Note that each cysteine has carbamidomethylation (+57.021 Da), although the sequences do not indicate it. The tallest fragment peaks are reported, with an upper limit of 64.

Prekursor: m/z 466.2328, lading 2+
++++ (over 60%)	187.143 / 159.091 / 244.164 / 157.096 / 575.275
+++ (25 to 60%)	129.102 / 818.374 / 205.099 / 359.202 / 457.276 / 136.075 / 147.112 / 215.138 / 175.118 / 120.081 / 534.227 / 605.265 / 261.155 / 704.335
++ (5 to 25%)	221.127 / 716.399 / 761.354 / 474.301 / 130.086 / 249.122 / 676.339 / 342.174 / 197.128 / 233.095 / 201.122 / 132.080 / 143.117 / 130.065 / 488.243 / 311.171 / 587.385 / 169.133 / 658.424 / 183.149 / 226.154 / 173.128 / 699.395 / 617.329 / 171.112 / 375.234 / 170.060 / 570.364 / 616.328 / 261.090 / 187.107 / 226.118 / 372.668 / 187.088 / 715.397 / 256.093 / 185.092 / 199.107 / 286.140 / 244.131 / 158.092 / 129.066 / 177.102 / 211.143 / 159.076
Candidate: LGWSEPSR - 0.99
Modified residues: none
Precursor mass error: -5.2 ppm
From protein: Inactive serine/threonine-protein kinase TEX14 (Tex14, Q7M6U3)
Precursor neutral mass: 930.451 Da
Order not fixed by the main ion series: P6-S7
Fragment matches: y1+ +R = 175.118; y3+ +PS = 359.202; y4+ +E = 488.243; y5+ +S = 575.275; y6+ +W = 761.354; y7+ +G = 818.374; b2+ +LG = 171.112; y1-NH3+ = 158.092; y3-NH3+ = 342.174; y6-NH3++ = 372.668; a2+ = 143.117; imm W = 159.091

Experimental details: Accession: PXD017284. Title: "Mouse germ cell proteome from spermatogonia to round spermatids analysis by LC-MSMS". Species: Mus musculus. Enzymatic digestion was performed using trypsin. Note that the data were acquired on Q Exactive HF with HCD fragmentation.